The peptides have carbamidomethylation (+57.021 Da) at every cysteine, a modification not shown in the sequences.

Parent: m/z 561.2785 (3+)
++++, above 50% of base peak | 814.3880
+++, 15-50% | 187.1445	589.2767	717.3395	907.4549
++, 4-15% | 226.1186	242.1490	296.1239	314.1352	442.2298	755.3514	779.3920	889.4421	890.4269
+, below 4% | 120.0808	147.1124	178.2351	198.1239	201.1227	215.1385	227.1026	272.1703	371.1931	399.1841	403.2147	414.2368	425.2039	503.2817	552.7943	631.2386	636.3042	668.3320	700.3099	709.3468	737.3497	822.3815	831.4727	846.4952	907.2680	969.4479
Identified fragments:
| m/z | ion |
|---|---|
| 272.1703 | y2 +PR |
| 403.2147 | y3 +M |
| 589.2767 | y5 +GE |
| 717.3395 | y6 +Q |
| 814.3880 | y7 +P |
| 242.1490 | b2 +LQ |
| 371.1931 | b3 +E |
| 442.2298 | b4 +A |
| 668.3320 | b6 +PE |
| 755.3514 | b7 +S |
| 700.3099 | y6-NH3 |
| 399.1841 | y7-NH3++ |
| 425.2039 | b4-NH3 |
| 737.3497 | b7-H2O |
| 414.2368 | a4 |
| 198.1239 | PQ-CO internal |
| 201.1227 | SI internal |
| 226.1186 | PQ internal |
| 227.1026 | PE internal |
| 296.1239 | PES-H2O internal |
| 314.1352 | PES internal |
Best match: LQEAPESIPQGEMPR
Estimated probability: 99%
PTMs: none | Elemental formula: C71H116N20O25S | Precursor neutral mass: 1680.814 Da | Residues the ladder does not order: L1-Q2, P5-E6, G11-E12, P14-R15

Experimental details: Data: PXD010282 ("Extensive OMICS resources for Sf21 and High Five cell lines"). The study covers Spodoptera frugiperda and Trichoplusia ni. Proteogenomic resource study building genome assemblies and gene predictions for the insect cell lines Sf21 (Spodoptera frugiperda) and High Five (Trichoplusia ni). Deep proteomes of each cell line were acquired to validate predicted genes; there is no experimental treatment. The sample: strain: High Five; material: cells; extract: tryptic peptides, high pH reversed-phase prefractionated; method: MaxQuant Andromeda peak list, HCD FTMS. Digestion protease: trypsin. Peaks come from MaxQuant's processed lists, in which most multiply charged fragments are given as 1+.